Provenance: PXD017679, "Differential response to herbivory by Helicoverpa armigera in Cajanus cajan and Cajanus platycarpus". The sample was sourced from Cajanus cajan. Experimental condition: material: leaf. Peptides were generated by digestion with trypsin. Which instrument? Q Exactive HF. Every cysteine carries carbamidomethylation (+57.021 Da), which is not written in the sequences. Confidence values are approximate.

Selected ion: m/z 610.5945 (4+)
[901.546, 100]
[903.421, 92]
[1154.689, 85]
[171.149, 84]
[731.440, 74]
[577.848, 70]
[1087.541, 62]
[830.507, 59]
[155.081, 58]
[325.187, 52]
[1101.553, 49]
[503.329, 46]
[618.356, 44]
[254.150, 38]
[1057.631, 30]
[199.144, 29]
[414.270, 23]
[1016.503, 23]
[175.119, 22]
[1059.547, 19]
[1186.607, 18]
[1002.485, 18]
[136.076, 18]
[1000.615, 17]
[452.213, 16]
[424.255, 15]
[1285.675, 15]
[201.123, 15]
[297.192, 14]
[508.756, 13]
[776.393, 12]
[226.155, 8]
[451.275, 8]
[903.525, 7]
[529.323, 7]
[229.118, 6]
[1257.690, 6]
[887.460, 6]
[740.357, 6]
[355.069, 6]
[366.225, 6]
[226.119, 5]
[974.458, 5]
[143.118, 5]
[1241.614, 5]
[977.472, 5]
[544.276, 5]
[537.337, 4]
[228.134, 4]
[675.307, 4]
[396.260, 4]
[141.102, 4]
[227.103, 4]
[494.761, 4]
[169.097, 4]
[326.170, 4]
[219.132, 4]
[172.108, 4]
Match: VVYEREPLDLAPGVAVIDSLKR
Probability: 99%
Formula: C110H183N29O33
Cleavages seen: 12 of 21
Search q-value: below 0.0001
Measured neutral mass: 2438.349 Da
Order not fixed by the main ion series: Y3-E6, P7-D9, L10-A11, S19-K21
Fragment assignments: 136.076: immonium Y | 141.102: int(AP-CO) | 155.081: int(PG) | 169.097: int(AP) | 171.149: a2 | 175.119: y1 | 199.144: b2 | 201.123: int(SL) | 226.119: int(APG) | 227.103: int(EP) | 228.134: int(GVA) | 229.118: int(LD) | 254.150: int(PGV) | 325.187: int(APGV) | 326.170: int(PLD) | 366.225: y6 2+ | 424.255: int(PGVAV) | 451.275: y8 2+ | 503.329: y4 | 529.323: y10 2+ | 537.337: int(PGVAVI) | 577.848: y11 2+ | 618.356: y5 | 731.440: y6 | 776.393: b6 | 830.507: y7 | 901.546: y8 | 1000.615: y9 | 1057.631: y10 | 1101.553: b9 | 1154.689: y11 | 1257.690: a11 | 1285.675: b11